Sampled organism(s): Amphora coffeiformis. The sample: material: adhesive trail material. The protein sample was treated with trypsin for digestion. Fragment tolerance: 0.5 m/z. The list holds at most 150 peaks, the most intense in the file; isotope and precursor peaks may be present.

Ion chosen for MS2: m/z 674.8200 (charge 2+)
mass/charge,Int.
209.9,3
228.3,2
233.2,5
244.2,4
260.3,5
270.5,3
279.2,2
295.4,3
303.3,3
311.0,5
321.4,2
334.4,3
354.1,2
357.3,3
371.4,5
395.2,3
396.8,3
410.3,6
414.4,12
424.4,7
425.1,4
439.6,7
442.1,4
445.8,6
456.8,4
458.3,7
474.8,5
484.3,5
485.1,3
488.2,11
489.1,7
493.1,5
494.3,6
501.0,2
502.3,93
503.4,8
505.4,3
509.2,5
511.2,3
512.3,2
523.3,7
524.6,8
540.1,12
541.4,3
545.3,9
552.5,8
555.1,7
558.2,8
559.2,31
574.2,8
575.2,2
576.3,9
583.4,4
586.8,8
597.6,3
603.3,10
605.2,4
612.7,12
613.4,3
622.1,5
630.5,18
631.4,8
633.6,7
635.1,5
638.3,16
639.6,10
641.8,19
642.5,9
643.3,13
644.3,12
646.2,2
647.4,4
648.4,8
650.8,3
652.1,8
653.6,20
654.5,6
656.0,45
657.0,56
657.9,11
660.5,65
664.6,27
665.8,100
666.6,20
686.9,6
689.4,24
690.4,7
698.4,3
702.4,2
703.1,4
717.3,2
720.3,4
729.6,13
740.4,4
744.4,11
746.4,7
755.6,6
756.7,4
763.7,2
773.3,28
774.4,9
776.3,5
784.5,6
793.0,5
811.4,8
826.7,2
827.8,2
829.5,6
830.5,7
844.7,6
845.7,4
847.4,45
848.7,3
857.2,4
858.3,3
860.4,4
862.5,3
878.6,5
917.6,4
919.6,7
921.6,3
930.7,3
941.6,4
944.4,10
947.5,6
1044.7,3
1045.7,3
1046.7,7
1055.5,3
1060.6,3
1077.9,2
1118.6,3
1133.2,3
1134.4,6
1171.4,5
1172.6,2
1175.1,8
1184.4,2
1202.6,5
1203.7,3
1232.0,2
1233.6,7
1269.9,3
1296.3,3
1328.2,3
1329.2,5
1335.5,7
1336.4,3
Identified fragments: y4 = 502.3 | y5 +T = 603.3 | y6 +G = 660.5 | y7 +L = 773.3 | y10++ +SD(cam)A = 552.5 | y12++ +SS = 639.6 | b6 = 576.3 | b7 +L = 689.4 | b8 +G = 746.4 | b9 +T = 847.4 | b10 +P = 944.4 | y6-NH3 = 643.3 | y11-H2O++ = 586.8 | y12-H2O++ = 630.5 | b11-H2O = 1055.5 | precursor-H2O++ = 665.8 | y4 M+1 = 503.4 | b7 M+1 = 690.4 | y7 M+1 = 774.4
Ranked matches:
  ASSSD(cam)ALGTPETR, 35%
  (cam)-ASSSDALGTPETR, 30%